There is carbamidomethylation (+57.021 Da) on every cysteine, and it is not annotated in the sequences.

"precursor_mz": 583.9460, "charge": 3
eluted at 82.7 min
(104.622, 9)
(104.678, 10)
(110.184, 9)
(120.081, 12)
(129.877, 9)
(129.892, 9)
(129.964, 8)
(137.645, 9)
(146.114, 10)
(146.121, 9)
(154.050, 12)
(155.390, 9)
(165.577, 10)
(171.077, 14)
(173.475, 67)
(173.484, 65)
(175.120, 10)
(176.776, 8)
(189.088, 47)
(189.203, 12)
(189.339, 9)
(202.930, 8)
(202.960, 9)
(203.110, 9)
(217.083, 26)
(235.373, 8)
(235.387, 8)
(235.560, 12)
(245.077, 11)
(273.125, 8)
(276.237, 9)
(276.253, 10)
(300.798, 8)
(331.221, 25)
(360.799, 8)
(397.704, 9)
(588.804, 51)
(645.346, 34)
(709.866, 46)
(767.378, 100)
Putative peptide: SEDEIATMWQLDRR (high, 90%)
Modified residues: none
Molecular formula: C73H116N22O26S
Theoretical neutral mass: 1748.8152 Da
Mass error: +0.6 ppm
Intensity explained: 46%
Cleavages seen: 6 of 13
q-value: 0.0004
Ion assignments:
y1 175.120
y2 331.221
y9^2 588.804
y10^2 645.346
y11^2 709.866
y12^2 767.378
b2 217.083
a2 189.088
ED internal 245.077

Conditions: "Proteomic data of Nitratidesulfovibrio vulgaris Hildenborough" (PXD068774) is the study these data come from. Organism: Nitratidesulfovibrio vulgaris str. Hildenborough. Experimental condition: strain: Hildenborough DSM 644; material: whole cell pellet; treatment: no sulfamethoxazole; dose: 0 µM; medium: hydrogen, acetate, sulfate; time: day 31, late stationary phase; extract: tryptic digest of crude extract. Cleavage enzyme: trypsin. Instrument used: Orbitrap Fusion. Fragmentation used: HCD.